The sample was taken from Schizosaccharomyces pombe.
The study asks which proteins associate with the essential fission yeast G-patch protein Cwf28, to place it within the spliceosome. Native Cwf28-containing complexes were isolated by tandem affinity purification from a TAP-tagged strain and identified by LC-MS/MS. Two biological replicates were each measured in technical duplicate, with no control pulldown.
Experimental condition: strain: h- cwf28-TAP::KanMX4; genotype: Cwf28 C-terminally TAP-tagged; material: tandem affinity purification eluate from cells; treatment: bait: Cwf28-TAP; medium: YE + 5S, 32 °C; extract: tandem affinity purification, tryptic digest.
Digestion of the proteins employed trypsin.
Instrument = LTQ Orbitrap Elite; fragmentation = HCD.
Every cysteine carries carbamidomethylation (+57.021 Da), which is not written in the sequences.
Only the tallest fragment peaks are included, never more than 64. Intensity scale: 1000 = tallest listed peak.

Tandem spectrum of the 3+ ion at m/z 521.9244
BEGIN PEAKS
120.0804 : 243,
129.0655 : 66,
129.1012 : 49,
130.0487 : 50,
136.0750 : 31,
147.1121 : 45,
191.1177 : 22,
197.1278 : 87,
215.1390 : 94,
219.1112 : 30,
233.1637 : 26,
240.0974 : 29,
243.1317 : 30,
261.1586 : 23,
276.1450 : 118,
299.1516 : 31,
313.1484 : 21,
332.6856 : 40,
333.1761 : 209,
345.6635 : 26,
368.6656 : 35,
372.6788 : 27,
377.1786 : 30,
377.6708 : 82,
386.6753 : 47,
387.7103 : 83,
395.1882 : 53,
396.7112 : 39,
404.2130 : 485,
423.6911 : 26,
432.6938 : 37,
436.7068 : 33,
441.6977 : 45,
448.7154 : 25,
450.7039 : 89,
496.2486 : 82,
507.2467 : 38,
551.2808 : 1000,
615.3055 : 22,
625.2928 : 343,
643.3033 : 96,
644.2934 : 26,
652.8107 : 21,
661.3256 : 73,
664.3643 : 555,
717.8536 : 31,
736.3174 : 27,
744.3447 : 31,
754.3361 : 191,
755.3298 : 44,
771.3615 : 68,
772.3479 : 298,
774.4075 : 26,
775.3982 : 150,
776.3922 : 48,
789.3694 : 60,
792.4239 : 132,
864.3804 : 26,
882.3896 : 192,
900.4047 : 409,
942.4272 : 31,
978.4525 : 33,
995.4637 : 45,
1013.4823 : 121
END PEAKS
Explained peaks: y1 +K = 147.1121 | y3 +GE = 333.1761 | y4 +A = 404.2130 | y5 +F = 551.2808 | y5++ = 276.1450 | y6 +L = 664.3643 | y6++ = 332.6856 | y7 +Q = 792.4239 | y7++ = 396.7112 | y11++ = 661.3256 | y12++ +I = 717.8536 | b2 +EI = 243.1317 | b5 +RDE = 643.3033 | b6 +E = 772.3479 | b6++ = 386.6753 | b7 +Q = 900.4047 | b7++ = 450.7039 | b8 +L = 1013.4823 | b8++ = 507.2467 | y1-H2O = 129.1012 | y7-H2O = 774.4075 | y7-NH3 = 775.3982 | y7-H2O++ = 387.7103 | y11-NH3++ = 652.8107 | b3-H2O++ = 191.1177 | b4-H2O = 496.2486 | b5-H2O = 625.2928 | b5-H2O++ = 313.1484 | b6-H2O = 754.3361 | b6-H2O++ = 377.6708 | b7-H2O = 882.3896 | b7-H2O++ = 441.6977 | a2 = 215.1390 | a5 = 615.3055 | a6 = 744.3447 | int. AG = 129.0655 | int. FA = 219.1112 | int. LF-CO = 233.1637 | int. LF = 261.1586 | F immonium = 120.0804
Proposed peptides:
- EIRDEEQLFAGEK, confident
Theoretical neutral mass: 1562.7577 Da | Precursor error: -4.0 ppm | Cleavages seen: 9 of 12 | Protein match: Pre-mRNA-splicing factor ATP-dependent RNA helicase-like protein cdc28 (cdc28, Q10752) | Position in protein: 258-270 | Species: Schizosaccharomyces pombe | Neutral mass: 1562.751 Da | Order not shown by the fragments: R3-E5, G11-E12